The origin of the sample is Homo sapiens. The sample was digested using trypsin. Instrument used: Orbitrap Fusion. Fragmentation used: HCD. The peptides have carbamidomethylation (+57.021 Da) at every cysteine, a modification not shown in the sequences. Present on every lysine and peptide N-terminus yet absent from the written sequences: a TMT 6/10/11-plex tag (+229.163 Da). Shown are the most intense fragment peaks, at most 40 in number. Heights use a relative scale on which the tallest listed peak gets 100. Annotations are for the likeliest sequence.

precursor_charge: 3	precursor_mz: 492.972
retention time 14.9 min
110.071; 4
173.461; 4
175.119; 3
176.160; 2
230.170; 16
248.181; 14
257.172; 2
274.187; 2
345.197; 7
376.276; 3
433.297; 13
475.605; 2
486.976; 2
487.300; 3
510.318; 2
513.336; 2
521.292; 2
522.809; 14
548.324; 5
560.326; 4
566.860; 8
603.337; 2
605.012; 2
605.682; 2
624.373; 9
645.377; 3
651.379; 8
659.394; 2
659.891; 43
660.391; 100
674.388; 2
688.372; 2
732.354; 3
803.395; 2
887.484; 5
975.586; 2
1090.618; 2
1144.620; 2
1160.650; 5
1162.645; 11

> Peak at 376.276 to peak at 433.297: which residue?
The distance between the peaks is 57.021, which fits the residue mass of glycine (G), 57.021.

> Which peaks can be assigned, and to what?
376.276 → y(1)
433.297 → y(2)
548.324 → y(3)
510.318 → y(5)^2
566.860 → y(6)^2
345.197 → b(1)
522.809 → b(5)^2
487.300 → parent-17^3
230.170 → cleaved tag

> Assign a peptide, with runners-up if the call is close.
DLNKDGK (very strong)

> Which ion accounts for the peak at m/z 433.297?
What appears at m/z 433.297 is y(2), namely the last 2 residues (GK), charge 1+.

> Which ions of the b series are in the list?
b1 and b5.

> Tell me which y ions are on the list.
y1, y2, y3, y5 and y6.

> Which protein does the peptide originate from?
Reticulocalbin-1 (RCN1, Q15293), residues 257 to 263 (not unique: other genes encoding it, 1).